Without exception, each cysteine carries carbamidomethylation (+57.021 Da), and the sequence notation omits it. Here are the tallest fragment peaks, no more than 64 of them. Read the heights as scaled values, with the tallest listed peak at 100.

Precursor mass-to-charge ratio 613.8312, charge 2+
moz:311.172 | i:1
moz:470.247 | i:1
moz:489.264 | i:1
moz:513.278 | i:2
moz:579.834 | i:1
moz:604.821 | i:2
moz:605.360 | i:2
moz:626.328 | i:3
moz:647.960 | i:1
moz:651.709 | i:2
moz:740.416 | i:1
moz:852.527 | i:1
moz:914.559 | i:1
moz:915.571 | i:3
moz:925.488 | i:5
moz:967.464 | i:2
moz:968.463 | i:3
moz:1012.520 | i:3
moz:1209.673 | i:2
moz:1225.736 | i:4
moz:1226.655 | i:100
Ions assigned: 489.264 -> y4; 626.328 -> y5 +H; 925.488 -> y7 +WL; 1012.520 -> y8 +S; 967.464 -> b7; 604.821 -> precursor-H2O++; 1226.655 -> precursor
Best match: K[+86.0368]SWLHNDLK - uncertain
Precursor neutral mass: 1225.648 Da

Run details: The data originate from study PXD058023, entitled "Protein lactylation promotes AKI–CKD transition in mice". This one is from Mus musculus. Recorded for this sample: material: kidney. Protein digestion was performed with trypsin. Analysis was carried out on timsTOF Pro. Peaks come from MaxQuant's processed lists, in which most multiply charged fragments are given as 1+.